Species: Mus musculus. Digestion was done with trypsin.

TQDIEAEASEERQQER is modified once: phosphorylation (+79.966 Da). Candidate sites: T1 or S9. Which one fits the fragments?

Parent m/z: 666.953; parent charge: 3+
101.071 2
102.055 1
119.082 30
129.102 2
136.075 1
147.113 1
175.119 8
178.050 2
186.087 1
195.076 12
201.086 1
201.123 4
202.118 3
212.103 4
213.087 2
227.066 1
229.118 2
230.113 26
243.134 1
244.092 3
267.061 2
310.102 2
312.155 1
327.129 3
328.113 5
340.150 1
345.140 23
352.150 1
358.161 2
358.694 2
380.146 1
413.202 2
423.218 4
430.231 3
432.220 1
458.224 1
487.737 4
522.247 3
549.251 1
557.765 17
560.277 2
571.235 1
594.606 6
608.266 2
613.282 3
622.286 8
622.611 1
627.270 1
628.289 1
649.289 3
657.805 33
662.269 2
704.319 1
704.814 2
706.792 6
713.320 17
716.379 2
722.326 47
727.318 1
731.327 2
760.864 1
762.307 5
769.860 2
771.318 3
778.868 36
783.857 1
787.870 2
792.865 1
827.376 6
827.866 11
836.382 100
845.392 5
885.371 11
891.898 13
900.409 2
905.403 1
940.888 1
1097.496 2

What is seen for b2 at 230.113, b3 at 345.140 and y14^2 at 885.371 fits S9 and does not fit T1. Assigned site S9: TQDIEAEAS[Phospho]EERQQER.

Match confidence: confident, 99%
Fragment ions: {"175.119": "y1", "432.220": "y3", "560.277": "y4", "716.379": "y5", "358.694": "y5^2", "423.218": "y6^2", "487.737": "y7^2", "571.235": "y8^2", "706.792": "y11^2", "771.318": "y12^2", "885.371": "y14^2", "230.113": "b2", "345.140": "b3", "458.224": "b4", "522.247": "y8-H3PO4^2", "557.765": "y9-H3PO4^2", "622.286": "y10-H3PO4^2", "662.269": "y10-H2O^2", "657.805": "y11-H3PO4^2", "722.326": "y12-H3PO4^2", "762.307": "y12-H2O^2", "778.868": "y13-H3PO4^2", "836.382": "y14-H3PO4^2", "900.409": "y15-H3PO4^2", "940.888": "y15-NH3^2", "212.103": "b2-H2O", "213.087": "b2-NH3", "327.129": "b3-H2O", "328.113": "b3-NH3", "202.118": "a2", "430.231": "a4", "201.086": "internal EA", "201.123": "internal DI-CO", "229.118": "internal DI", "243.134": "internal IE", "244.092": "internal QD", "340.150": "internal DIE-H2O", "358.161": "internal DIE", "101.071": "imm Q", "102.055": "imm E"}